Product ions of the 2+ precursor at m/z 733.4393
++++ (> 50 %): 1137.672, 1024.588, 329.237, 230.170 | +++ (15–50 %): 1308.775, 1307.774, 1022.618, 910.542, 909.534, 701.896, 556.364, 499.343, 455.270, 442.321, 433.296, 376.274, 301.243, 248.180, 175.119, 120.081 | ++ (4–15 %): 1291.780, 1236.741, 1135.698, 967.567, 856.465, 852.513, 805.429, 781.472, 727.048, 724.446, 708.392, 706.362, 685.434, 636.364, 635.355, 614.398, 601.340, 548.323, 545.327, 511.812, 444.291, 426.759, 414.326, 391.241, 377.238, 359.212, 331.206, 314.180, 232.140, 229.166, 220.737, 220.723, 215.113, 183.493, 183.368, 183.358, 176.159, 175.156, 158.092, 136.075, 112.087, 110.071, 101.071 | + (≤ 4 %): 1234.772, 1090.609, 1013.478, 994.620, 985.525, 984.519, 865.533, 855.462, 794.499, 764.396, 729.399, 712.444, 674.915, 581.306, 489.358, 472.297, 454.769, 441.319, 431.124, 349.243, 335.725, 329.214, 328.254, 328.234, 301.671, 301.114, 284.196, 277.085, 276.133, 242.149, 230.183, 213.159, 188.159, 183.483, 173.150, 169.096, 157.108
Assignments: F immonium 120.081, whole tag 230.170, b1 359.212, y1 376.274, b2 472.297, y2 489.358, y8-H2O^2 545.327, b3 601.340, b5 729.399, y5 794.499, y6 865.533, b8 1090.609
Shortlist: {"[TMT6plex]-ELEAGTFIK[TMT6plex]": "probable, 90%"}
Modified residues: a TMT 6/10/11-plex tag on the N-terminus and a TMT 6/10/11-plex tag on K9
Chemical formula: C62[13C]8H114N12[15N]2O19
Monoisotopic mass: 1464.8594 Da
Intensity explained: 14%
Bonds covered: 7 of 8
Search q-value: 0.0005
Apparently also in the isolation window: [TMT6plex]-VLGGPQAGIIVGR/2 at m/z 733.46, with y1 175.119, y2 232.140, y3 331.206, b2 442.321, y4 444.291, b3 499.343, b4 556.364, y6 614.398, y7 685.434, b6 781.472, b7 852.513, b8 909.534, y9 910.542, y10 967.567, b9 1022.618, y11 1024.588, b10 1135.698, y12 1137.672, b11 1234.772

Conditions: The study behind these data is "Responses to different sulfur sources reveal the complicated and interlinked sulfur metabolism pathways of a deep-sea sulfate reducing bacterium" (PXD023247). The specimen is from Oceanidesulfovibrio marinus. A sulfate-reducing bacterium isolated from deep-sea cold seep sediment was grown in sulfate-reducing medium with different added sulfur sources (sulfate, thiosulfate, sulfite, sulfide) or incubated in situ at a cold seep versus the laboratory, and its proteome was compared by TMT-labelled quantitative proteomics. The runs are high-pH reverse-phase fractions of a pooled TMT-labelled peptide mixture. The sample: run type: fraction series; strain: CS1; material: cells. The protease here was trypsin. Data were collected with HCD fragmentation on Q Exactive Plus.